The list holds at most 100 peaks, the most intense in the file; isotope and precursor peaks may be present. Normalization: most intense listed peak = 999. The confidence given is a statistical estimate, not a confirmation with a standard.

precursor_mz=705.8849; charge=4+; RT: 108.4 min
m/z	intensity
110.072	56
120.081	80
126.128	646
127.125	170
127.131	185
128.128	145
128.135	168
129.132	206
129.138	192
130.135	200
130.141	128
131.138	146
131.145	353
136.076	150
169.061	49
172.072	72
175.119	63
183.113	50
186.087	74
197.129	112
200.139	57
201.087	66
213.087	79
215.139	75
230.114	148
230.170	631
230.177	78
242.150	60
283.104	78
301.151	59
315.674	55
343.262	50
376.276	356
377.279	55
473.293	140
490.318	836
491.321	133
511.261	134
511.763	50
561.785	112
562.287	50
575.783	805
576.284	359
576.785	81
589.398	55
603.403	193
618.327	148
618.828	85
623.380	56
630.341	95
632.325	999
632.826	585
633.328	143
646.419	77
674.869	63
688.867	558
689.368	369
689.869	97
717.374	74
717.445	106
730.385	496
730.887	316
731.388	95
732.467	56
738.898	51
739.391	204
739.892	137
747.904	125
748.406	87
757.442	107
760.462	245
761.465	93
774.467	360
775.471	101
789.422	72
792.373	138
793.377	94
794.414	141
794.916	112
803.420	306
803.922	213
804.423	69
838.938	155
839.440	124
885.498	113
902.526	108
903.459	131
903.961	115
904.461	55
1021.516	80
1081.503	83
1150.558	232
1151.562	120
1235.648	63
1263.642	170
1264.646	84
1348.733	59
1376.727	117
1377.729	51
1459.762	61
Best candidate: (tmt)-ERDVYEELLTQAEIQGNINK(tmt)
Match confidence: high
Modified residues: a TMT 6/10/11-plex tag on the N-terminus and a TMT 6/10/11-plex tag on K20
Theoretical neutral mass: 2819.5071 Da
Explained intensity: 86%
From protein: Ras GTPase-activating-like protein IQGAP1 (IQGAP1, P46940)
Position in protein: 283-302
Species: Homo sapiens
Neutral mass: 2819.510 Da
Order not fixed by the main ion series: E1-D3, V4-E6
Marked peaks: [(376.276, "y1 +K(tmt)"), (490.318, "y2 +N"), (603.403, "y3 +I"), (717.445, "y4 +N"), (774.467, "y5 +G"), (902.526, "y6 +Q"), (630.341, "b3 +(tmt)-ERD"), (315.674, "b3^2+"), (1021.516, "b6 +VYE"), (511.261, "b6^2+"), (1150.558, "b7 +E"), (575.783, "b7^2+"), (1263.642, "b8 +L"), (632.325, "b8^2+"), (1376.727, "b9 +L"), (688.867, "b9^2+"), (739.391, "b10^2+ +T"), (803.420, "b11^2+ +Q"), (838.938, "b12^2+ +A"), (903.459, "b13^2+ +E"), (473.293, "y2-NH3"), (757.442, "y5-NH3"), (885.498, "y6-NH3"), (1459.762, "b10-H2O"), (730.385, "b10-H2O^2+"), (794.414, "b11-H2O^2+"), (1235.648, "a8"), (1348.733, "a9"), (172.072, "internal GN"), (186.087, "internal QG"), (197.129, "internal LT-H2O"), (201.087, "internal AE"), (215.139, "internal LT"), (230.114, "internal TQ"), (242.150, "internal IQ"), (301.151, "internal TQA"), (136.076, "imm. Y"), (230.170, "whole tag"), (126.128, "reporter ion"), (127.125, "reporter ion"), (127.131, "reporter ion"), (128.128, "reporter ion"), (128.135, "reporter ion"), (129.132, "reporter ion"), (129.138, "reporter ion"), (130.135, "reporter ion"), (130.141, "reporter ion"), (131.138, "reporter ion"), (131.145, "reporter ion"), (377.279, "y1 isotope"), (491.321, "y2 isotope"), (511.763, "b6^2+ isotope"), (576.284, "b7^2+ isotope"), (576.785, "b7^2+ 2nd isotope"), (632.826, "b8^2+ isotope"), (633.328, "b8^2+ 2nd isotope"), (689.368, "b9^2+ isotope"), (689.869, "b9^2+ 2nd isotope"), (730.887, "b10-H2O^2+ isotope"), (731.388, "b10-H2O^2+ 2nd isotope"), (739.892, "b10^2+ isotope"), (775.471, "y5 isotope"), (794.916, "b11-H2O^2+ isotope"), (803.922, "b11^2+ isotope"), (804.423, "b11^2+ 2nd isotope"), (839.440, "b12^2+ isotope"), (903.961, "b13^2+ isotope"), (904.461, "b13^2+ 2nd isotope"), (1151.562, "b7 isotope"), (1264.646, "b8 isotope"), (1377.729, "b9 isotope")]

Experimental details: Sample origin: Homo sapiens. Sample conditions: run type: fraction series; material: cells; fraction: 4. The proteins had been digested by trypsin. Acquisition details: instrument Q Exactive HF, fragmentation HCD.